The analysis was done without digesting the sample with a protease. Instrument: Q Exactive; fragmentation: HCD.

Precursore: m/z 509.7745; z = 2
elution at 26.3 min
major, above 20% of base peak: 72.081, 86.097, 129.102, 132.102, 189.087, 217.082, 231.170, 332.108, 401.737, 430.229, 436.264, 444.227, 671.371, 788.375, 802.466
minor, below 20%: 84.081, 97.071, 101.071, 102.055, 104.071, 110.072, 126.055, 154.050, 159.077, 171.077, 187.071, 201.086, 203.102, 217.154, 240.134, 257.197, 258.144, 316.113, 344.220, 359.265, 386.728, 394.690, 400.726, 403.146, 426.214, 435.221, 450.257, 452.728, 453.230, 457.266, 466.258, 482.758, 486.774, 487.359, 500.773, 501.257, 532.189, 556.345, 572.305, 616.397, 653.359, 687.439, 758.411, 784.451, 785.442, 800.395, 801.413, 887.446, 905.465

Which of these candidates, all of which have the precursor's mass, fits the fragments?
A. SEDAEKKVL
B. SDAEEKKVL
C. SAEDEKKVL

A (SEDAEKKVL).

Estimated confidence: 0.99
Fragment matches: 132.102 -> y1 | 231.170 -> y2 | 359.265 -> y3 | 487.359 -> y4 | 616.397 -> y5 | 687.439 -> y6 | 344.220 -> y6++ | 802.466 -> y7 | 401.737 -> y7++ | 466.258 -> y8++ | 217.082 -> b2 | 332.108 -> b3 | 403.146 -> b4 | 532.189 -> b5 | 788.375 -> b7 | 394.690 -> b7++ | 887.446 -> b8 | 444.227 -> b8++ | 784.451 -> y7-H2O | 785.442 -> y7-NH3 | 435.221 -> b8-H2O++ | 189.087 -> a2 | 500.773 -> precursor-H2O++ | 501.257 -> precursor-NH3++ | 159.077 -> internal-DA-CO | 187.071 -> internal-DA | 201.086 -> internal-AE | 240.134 -> internal-EK-H2O | 257.197 -> internal-KK | 258.144 -> internal-EK | 316.113 -> internal-EDA | 72.081 -> Imm-V | 84.081 -> Imm-K-NH3 | 86.097 -> Imm-L/I | 102.055 -> Imm-E